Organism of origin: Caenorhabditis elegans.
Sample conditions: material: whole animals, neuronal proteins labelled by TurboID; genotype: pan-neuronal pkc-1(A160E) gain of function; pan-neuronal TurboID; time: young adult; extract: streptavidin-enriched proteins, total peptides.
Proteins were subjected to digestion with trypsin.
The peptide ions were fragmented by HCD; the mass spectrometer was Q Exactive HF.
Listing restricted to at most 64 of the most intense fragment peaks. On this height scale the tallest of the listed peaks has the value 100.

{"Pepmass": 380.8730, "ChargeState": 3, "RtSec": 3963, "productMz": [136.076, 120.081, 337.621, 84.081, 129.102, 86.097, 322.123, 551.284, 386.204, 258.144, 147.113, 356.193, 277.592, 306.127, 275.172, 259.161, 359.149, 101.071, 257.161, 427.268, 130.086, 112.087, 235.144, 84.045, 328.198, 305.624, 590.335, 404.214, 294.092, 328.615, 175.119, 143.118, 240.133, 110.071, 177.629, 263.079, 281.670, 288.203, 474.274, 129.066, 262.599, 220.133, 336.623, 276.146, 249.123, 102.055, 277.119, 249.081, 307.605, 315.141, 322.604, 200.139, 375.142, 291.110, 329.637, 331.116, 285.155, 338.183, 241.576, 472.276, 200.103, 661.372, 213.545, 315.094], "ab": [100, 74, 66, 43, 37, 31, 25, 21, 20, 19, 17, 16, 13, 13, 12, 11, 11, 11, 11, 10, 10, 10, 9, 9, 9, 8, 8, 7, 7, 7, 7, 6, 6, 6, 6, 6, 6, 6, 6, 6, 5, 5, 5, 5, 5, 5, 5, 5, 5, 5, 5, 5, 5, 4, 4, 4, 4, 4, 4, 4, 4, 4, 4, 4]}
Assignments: 147.113 -> y1 +K | 275.172 -> y2 +Q | 404.214 -> y3 +E | 551.284 -> y4 +F | 276.146 -> y4^2 | 427.268 -> b5 | 590.335 -> b6 +Y | 129.102 -> y1-H2O | 130.086 -> y1-NH3 | 257.161 -> y2-H2O | 258.144 -> y2-NH3 | 386.204 -> y3-H2O | 200.103 -> int. GAA | 328.198 -> int. KGAA | 84.045 -> imm(E-H2O) | 84.081 -> imm(K-NH3) | 101.071 -> imm(Q) | 102.055 -> imm(E) | 120.081 -> imm(F) | 136.076 -> imm(Y)
Sequence: VKGAAYFEQK
Probability: 0.99
Lower-ranked matches: none close
PTMs: none; Molecular formula: C53H81N13O15; Mass error: -0.3 ppm; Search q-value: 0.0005; From protein: Large ribosomal subunit protein uL13 (rpl-13A, Q27389); Observed mass: 1139.597 Da; Stretches of unproven order: V1-A5